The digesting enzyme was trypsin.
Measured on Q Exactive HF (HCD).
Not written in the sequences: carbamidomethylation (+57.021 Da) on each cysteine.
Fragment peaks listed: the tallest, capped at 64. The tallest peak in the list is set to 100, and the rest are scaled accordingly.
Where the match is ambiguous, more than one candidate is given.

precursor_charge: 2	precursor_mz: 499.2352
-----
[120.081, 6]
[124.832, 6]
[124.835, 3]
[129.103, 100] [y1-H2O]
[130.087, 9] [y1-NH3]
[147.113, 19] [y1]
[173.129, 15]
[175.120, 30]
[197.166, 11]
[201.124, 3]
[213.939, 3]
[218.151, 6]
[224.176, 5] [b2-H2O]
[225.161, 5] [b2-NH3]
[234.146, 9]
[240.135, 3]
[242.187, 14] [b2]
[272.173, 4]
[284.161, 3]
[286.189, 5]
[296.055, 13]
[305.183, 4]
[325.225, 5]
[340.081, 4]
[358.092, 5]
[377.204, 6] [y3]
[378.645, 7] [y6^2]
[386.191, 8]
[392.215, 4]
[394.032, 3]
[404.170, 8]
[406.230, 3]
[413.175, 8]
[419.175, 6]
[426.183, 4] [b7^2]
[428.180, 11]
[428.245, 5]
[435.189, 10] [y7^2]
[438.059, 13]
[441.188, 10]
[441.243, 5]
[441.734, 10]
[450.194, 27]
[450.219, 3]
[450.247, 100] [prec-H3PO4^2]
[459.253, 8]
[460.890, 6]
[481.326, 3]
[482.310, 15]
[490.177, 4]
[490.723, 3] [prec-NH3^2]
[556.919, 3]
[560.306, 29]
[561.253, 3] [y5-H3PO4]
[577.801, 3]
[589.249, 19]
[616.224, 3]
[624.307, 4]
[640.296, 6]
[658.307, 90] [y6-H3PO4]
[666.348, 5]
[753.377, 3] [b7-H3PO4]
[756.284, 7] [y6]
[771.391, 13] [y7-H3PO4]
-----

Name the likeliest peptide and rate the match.
KLPS(+79.97)DTEK (prob. 98%)

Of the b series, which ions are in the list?
b2 and b7.